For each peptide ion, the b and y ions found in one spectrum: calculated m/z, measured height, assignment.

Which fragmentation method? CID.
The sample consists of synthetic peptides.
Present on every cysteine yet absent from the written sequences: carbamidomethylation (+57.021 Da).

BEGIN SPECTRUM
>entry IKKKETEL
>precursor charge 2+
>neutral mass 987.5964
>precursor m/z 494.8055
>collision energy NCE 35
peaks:
747.4247[100] y6 / 438.2635[98] y7^2+
429.2582[90] b7^2+ / 619.3297[19] y5
242.1863[17] b2 / 875.5197[10] y7
370.2813[7] b3 / 728.4665[7] b6
857.5091[6] b7 / 364.7369[5] b6^2+
627.4188[5] b5 / 362.1922[3] y3
261.1445[2] y2
END SPECTRUM

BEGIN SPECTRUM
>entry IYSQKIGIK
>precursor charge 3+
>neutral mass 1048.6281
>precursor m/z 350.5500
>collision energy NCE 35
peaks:
387.2476[100] y7^2+ / 468.7793[93] y8^2+
277.1547[12] b2 / 317.2183[4] y3
215.6548[3] y4^2+ / 430.3024[3] y4
147.1128[2] y1 / 558.3973[2] y5
452.2686[1] b8^2+
END SPECTRUM

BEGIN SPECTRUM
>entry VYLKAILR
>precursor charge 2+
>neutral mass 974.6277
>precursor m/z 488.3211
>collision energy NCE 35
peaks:
472.3242[100] y4 / 713.5032[95] y6
600.4191[78] y5 / 438.7869[74] y7^2+
263.1390[57] b2 / 357.2552[45] y6^2+
401.2871[24] y3 / 175.1190[17] y1
376.2231[12] b3 / 288.2030[10] y2
300.7132[8] y5^2+ / 801.5233[8] b7
575.3552[7] b5 / 688.4392[6] b6
504.3181[5] b4 / 876.5665[4] y7
END SPECTRUM

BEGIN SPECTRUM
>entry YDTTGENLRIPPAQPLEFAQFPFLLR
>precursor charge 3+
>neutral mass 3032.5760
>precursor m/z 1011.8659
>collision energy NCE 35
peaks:
936.0143[100] y16^2+ / 1163.5691[55] b10
645.4083[28] y5 / 739.4138[28] y12^2+
778.8888[26] b14^2+ / 792.4767[25] y6
1195.0947[25] b21^2+ / 920.5353[24] y7
992.5564[24] y17^2+ / 1121.5605[21] b20^2+
948.4785[20] b17^2+ / 1138.6407[20] y9
1477.8202[20] y12 / 991.5724[19] y8
1057.5312[19] b19^2+ / 1556.7704[18] b14
1050.4851[12] b9 / 1070.6069[12] y18^2+
1267.6833[12] y10 / 883.9572[8] b16^2+
1277.2025[8] y22^2+ / 1184.1704[7] y20^2+
1127.1489[5] y19^2+ / 1428.7118[5] b13
714.8595[4] b13^2+ / 1373.6974[4] b24^2+
1430.2394[4] b25^2+ / 803.4431[3] y13^2+
827.4152[3] b15^2+ / 1248.6918[3] y21^2+
1327.7263[3] y23^2+ / 1378.2501[3] y24^2+
630.8146[2] b11^2+ / 887.4880[2] y15^2+
894.3840[2] b8 / 1243.6212[2] b22^2+
1317.1554[2] b23^2+ / 1380.7675[2] y11
548.3555[1] y4 / 781.2999[1] b7
1260.6219[1] b11 / 1605.8788[1] y13
1773.9686[1] y15
END SPECTRUM

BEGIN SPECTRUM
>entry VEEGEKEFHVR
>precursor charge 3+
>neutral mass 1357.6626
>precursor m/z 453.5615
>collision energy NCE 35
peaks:
565.7831[100] y9^2+ / 630.3044[41] y10^2+
501.2618[27] y8^2+ / 229.1183[23] b2
415.1823[14] b4 / 279.6610[11] y4^2+
408.2298[10] y6^2+ / 558.3147[8] y4
411.2463[6] y3 / 801.3625[6] b7
274.1874[5] y2 / 358.1609[4] b3
687.3573[4] y5 / 175.1190[3] y1
206.1268[3] y3^2+ / 543.2485[3] b9^2+
472.7511[2] y7^2+ / 544.2249[2] b5
344.1823[1] y5^2+ / 401.1849[1] b7^2+
END SPECTRUM

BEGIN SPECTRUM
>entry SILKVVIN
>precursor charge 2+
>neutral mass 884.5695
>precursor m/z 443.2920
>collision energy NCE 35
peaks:
685.4607[100] y6 / 753.5233[40] b7
201.1234[31] b2 / 640.4392[22] b6
377.2653[14] b7^2+ / 246.1448[13] y2
572.3766[11] y5 / 133.0608[7] y1
314.2074[6] b3 / 343.2340[6] y6^2+
345.2133[2] y3 / 399.7760[2] y7^2+
541.3708[2] b5 / 320.7232[1] b6^2+
END SPECTRUM

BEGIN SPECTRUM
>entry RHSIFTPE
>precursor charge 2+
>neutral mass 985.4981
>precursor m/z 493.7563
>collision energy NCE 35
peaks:
742.3995[100] b6 / 245.1132[88] y2
641.3518[25] b5 / 346.1609[18] y3
148.0604[6] y1 / 294.1673[5] b2
420.2298[5] b7^2+ / 371.7034[4] b6^2+
381.1993[4] b3 / 606.3134[4] y5
839.4523[3] b7 / 415.7058[1] y7^2+
693.3454[1] y6
END SPECTRUM